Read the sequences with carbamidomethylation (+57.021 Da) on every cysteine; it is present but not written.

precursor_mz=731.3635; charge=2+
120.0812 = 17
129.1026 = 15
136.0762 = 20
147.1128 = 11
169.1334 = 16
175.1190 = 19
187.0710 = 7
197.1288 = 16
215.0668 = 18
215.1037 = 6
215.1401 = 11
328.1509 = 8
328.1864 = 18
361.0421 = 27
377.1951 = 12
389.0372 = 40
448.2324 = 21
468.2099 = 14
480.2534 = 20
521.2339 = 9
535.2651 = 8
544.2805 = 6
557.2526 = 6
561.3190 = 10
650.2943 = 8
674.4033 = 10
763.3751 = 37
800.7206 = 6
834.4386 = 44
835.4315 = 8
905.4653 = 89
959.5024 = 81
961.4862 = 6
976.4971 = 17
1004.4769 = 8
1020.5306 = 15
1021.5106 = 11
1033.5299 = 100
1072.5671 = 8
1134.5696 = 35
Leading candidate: (+42.01)-GDLTGAACILAAMR [likely]
Precursor neutral mass: 1460.712 Da
What each peak is: [(1033.5299, "y10"), (905.4653, "y8"), (834.4386, "y7"), (1134.5696, "y11"), (448.2324, "y4"), (175.1190, "y1"), (215.0668, "b2"), (976.4971, "y9"), (197.1288, "internal LT-H2O"), (468.2099, "b5-H2O"), (377.1951, "y3"), (215.1401, "internal LT"), (674.4033, "y6"), (561.3190, "y5"), (328.1509, "b3"), (187.0710, "a2"), (557.2526, "b6"), (544.2805, "y5-NH3")]

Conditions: The material is from Drosophila melanogaster. The sample: strain: w1118; material: sperm from seminal vesicles; time: 7 days old; medium: cornmeal medium. Digestion enzyme: trypsin. Acquisition was done on Q Exactive.